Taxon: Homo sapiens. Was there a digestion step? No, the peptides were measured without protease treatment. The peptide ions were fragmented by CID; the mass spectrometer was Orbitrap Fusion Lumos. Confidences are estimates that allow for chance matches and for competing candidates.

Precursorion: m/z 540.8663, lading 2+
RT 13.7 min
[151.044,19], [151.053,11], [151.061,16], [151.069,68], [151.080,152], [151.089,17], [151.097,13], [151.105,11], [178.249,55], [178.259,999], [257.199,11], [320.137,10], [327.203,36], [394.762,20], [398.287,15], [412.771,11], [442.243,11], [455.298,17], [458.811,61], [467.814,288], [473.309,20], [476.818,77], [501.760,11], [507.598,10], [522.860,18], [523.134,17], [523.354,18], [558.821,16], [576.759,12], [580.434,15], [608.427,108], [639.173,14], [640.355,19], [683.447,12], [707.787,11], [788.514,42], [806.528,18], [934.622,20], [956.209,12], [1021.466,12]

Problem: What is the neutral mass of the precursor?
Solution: The neutral mass is 1079.718 Da, from (m/z − 1.00728) × 2.

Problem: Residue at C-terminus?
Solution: Residue: lysine (K).

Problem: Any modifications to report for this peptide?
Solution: No reportable modification.

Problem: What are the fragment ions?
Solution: y(2)-H2O (257.199), internal-PTK (327.203), b(7)-H2O^2+ (394.762), b(3) (398.287), y(4)-H2O (455.298), b(8)-H2O^2+ (458.811), b(8)^2+ (467.814), y(4) (473.309), a(5) (580.434), b(5) (608.427), y(6) (683.447), b(7)-H2O (788.514), b(7) (806.528), b(8) (934.622)

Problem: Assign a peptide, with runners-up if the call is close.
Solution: RIKPLPTKK (confidence 99%)

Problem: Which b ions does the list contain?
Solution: b3, b5, b7 and b8.

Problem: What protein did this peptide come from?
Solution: Lysine-specific histone demethylase 1A (KDM1A, O60341), residues 269 to 277.